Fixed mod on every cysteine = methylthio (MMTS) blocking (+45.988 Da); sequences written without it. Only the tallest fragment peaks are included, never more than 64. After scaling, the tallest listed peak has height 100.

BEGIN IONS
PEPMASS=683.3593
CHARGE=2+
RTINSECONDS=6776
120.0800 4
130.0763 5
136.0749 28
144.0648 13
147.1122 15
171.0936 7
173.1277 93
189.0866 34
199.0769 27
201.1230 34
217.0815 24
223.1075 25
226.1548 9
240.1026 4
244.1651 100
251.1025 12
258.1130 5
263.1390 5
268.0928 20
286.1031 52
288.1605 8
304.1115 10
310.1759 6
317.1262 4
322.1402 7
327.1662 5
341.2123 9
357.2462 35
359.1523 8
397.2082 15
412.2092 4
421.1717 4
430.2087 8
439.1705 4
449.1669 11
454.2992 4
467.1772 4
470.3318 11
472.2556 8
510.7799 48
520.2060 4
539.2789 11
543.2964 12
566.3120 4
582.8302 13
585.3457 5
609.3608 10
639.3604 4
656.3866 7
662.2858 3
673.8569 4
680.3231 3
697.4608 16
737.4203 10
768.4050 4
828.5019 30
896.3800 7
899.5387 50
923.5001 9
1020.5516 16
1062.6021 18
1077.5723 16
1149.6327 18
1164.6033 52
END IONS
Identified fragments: 147.1122 y_1; 244.1651 y_2; 357.2462 y_3; 470.3318 y_4; 697.4608 y_6; 828.5019 y_7; 899.5387 y_8; 1062.6021 y_9; 1149.6327 y_10; 217.0815 b_2; 304.1115 b_3; 467.1772 b_4; 896.3800 b_8; 226.1548 y_2-H2O; 566.3120 y_10-H2O++; 286.1031 b_3-H2O; 449.1669 b_4-H2O; 520.2060 b_5-H2O; 189.0866 a_2; 223.1075 SY-CO internal; 251.1025 SY internal; 317.1262 AMN internal; 322.1402 SYA internal; 430.2087 AMNI internal; 454.2992 NILL internal; 472.2556 MNIL internal; 136.0749 immonium Y
Candidate: DTSYAMNILLPK (almost certain)
Chemical formula: C61H100N14O19S
Monoisotopic mass: 1364.7010 Da
Error: +2.2 ppm
Protein's organism: Heligmosomoides polygyrus
Observed mass: 1364.704 Da
Residues whose order the peaks leave open: D1-T2, N7-I8

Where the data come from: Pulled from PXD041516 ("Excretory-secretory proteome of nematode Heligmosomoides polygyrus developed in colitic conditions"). This sample is of Heligmosomoides polygyrus bakeri origin. Sample conditions: material: excretory-secretory products; time: L4 stage (6 days post infection). enzyme=trypsin. Analysis was carried out on LTQ Orbitrap Elite.